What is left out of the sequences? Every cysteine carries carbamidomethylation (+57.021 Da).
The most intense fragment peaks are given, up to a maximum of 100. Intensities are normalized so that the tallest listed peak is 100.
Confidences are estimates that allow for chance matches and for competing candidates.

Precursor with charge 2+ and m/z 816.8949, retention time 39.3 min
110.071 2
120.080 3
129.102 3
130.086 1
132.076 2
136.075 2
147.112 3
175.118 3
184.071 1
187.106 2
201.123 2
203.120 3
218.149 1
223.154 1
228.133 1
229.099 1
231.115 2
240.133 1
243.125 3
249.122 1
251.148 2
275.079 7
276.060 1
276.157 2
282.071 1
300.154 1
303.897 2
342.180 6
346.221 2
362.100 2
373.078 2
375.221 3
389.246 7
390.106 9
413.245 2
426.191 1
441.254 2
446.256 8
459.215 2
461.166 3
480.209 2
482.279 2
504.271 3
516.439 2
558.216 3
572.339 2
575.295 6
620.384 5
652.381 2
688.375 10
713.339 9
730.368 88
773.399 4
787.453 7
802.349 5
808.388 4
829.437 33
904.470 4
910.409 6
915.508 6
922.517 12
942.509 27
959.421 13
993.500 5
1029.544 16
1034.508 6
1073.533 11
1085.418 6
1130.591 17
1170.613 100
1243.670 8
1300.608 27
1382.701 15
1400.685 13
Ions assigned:
- 129.102: y1-H2O
- 130.086: y1-NH3
- 147.112: y1
- 275.079: b2
- 276.157: y2
- 373.078: b3-NH3
- 375.221: y3
- 390.106: b3
- 446.256: y4
- 575.295: y5
- 688.375: y6
- 787.453: y7
- 808.388: precursor-NH3++
- 915.508: y8
- 1029.544: y9
- 1130.591: y10
- 1243.670: y11
Putative IDs: {"NCDLTNQVLEAVEK": "99%"}
Mods: only the fixed ones
Calculated mass: 1631.7825 Da
Cleavages seen: 12 of 13
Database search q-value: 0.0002
Source protein: Cilia- and flagella-associated protein 36 (PPAR00522_LOCUS5655, A0A7S0YAG3)
Protein positions: 111-124
Measured neutral mass: 1631.775 Da

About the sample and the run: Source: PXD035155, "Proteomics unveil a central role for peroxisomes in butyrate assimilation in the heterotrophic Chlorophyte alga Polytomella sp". Source species: Polytomella sp. SAG 198.80. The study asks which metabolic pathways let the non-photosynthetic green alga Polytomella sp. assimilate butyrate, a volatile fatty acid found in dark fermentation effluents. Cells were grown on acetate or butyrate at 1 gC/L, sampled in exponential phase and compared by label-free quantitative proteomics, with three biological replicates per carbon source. Sample conditions: strain: SAG 198.80; material: cells; medium: HAP medium with acetate (1 gC/L); time: exponential growth phase. Digested with trypsin. Mass spectrometer used: Q Exactive HF.